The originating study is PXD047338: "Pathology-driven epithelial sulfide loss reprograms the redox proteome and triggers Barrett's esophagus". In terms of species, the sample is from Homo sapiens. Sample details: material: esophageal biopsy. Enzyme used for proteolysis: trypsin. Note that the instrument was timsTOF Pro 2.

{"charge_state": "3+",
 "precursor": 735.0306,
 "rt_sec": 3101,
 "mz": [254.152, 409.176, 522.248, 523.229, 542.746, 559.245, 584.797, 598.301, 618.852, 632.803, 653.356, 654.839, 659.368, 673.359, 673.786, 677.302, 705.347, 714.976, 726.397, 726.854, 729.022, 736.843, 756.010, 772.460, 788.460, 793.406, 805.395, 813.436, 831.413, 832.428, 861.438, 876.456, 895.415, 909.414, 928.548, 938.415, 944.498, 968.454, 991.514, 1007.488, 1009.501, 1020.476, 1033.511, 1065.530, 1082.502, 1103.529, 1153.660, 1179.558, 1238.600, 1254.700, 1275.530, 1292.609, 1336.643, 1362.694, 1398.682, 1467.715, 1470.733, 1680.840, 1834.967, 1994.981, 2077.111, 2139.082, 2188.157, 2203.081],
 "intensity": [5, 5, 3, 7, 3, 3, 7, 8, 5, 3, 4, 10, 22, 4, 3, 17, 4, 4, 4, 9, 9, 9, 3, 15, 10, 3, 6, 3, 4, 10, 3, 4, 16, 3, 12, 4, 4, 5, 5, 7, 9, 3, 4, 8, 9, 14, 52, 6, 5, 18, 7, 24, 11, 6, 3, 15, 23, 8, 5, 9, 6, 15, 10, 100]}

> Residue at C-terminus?
K, that is, lysine.

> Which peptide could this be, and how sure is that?
- HAAENPGKYNILGTNTIM[Oxidation]DK, probability 99%

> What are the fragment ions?
* 895.415 = y8
* 1398.682 = y12
* 1680.840 = y15 +PGK
* 1994.981 = y18 +AEN
* 1033.511 = y19 2+ +A
* 409.176 = b4
* 523.229 = b5 +N
* 677.302 = b7 +PG
* 805.395 = b8 +K
* 968.454 = b9 +Y
* 1082.502 = b10 +N
* 598.301 = b11 2+ +I
* 654.839 = b12 2+ +L
* 831.413 = y8-CH4SO
* 944.498 = y9-CH4SO
* 1020.476 = b19-NH3 2+
* 729.022 = precursor-H2O 3+
* 2203.081 = precursor

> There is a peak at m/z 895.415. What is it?
m/z 895.415 is y8: the last 8 residues (GTNTIMDK), charge 1+.

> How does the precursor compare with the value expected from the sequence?
Calc. m/z 735.0319, error -1.8 ppm.

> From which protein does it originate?
Heterogeneous nuclear ribonucleoprotein U (HNRNPU, Q00839), residues 517 to 536.